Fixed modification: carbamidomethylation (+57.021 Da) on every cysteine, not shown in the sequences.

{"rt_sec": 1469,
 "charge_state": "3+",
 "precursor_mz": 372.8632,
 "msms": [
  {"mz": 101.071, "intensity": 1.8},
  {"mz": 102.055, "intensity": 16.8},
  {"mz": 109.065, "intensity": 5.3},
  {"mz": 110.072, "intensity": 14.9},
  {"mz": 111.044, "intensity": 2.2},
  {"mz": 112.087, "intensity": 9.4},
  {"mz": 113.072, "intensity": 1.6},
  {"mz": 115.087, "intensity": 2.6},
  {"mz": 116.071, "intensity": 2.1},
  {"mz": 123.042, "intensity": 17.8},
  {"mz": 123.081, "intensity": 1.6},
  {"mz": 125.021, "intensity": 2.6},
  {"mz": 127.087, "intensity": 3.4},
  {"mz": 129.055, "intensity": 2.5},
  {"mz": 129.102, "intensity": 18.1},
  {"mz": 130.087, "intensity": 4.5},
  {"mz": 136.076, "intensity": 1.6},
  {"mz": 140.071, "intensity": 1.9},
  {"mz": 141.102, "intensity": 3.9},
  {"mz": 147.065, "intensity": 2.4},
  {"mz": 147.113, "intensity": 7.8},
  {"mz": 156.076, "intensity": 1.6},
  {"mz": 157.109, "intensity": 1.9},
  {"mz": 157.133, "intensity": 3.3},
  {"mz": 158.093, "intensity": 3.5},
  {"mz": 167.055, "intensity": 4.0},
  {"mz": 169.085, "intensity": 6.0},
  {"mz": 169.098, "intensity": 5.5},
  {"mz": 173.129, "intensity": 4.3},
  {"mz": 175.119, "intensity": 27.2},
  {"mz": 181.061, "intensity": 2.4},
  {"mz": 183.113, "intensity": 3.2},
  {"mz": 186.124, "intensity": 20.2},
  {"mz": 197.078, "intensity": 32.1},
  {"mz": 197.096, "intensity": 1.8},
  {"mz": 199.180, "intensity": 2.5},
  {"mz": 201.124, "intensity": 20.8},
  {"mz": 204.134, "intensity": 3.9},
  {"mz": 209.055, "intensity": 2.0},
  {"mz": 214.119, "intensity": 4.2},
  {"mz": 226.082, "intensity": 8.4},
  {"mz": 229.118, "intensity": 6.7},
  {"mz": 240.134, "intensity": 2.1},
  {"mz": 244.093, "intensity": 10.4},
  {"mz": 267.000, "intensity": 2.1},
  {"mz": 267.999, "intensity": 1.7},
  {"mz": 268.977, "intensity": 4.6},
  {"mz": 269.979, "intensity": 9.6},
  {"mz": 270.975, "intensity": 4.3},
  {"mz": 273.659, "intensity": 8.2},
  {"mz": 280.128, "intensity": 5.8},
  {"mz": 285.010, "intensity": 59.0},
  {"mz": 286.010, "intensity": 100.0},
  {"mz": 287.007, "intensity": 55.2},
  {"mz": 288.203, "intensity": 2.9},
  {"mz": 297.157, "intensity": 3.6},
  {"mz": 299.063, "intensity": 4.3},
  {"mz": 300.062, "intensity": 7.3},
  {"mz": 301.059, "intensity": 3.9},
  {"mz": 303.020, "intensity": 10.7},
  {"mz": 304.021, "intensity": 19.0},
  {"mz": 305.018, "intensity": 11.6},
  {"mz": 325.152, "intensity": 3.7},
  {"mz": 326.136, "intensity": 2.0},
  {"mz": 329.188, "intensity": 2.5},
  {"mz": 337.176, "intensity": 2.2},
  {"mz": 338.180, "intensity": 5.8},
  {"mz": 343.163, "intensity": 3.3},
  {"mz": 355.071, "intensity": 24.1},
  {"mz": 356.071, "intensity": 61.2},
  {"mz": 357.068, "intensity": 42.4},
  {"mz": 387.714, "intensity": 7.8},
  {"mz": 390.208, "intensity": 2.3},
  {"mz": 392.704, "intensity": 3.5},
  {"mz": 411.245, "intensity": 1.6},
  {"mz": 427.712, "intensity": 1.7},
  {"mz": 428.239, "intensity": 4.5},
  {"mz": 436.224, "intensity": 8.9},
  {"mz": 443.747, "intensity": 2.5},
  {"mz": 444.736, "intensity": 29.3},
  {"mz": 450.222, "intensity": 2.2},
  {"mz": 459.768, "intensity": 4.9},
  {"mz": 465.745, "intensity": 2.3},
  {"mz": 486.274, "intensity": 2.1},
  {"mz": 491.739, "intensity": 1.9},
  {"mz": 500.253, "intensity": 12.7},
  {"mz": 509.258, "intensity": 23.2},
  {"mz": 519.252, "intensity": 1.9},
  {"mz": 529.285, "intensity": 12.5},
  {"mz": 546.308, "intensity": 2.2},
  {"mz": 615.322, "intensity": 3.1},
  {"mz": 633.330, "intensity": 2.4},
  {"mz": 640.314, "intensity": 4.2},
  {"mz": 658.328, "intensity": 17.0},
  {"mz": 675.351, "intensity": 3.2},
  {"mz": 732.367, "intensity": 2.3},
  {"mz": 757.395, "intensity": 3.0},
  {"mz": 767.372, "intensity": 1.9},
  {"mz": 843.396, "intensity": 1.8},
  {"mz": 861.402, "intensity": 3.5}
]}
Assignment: VENVETNRR, 0.99
Modified residues: none
Calculated mass: 1115.5683 Da
Intensity explained: 25%
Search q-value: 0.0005
Precursor neutral mass: 1115.568 Da
Order not shown by the fragments: T6-R8
Peak labels: 102.055 is imm E; 112.087 is imm R-NH3; 157.109 is y1-H2O; 158.093 is y1-NH3; 175.119 is y1; 201.124 is a2; 229.118 is b2; 273.659 is y4++; 325.152 is b3-H2O; 326.136 is b3-NH3; 338.180 is y5++; 343.163 is b3; 387.714 is y6++; 428.239 is y3-NH3; 436.224 is y7-NH3++; 444.736 is y7++; 500.253 is y8-H2O++; 509.258 is y8++; 529.285 is y4-NH3; 546.308 is y4; 658.328 is y5-NH3; 675.351 is y5; 757.395 is y6-NH3

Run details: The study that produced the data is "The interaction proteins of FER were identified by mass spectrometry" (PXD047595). The biological source of the sample is Arabidopsis thaliana. The digestion used trypsin. MS instrument: Q Exactive Plus | fragmentation: HCD.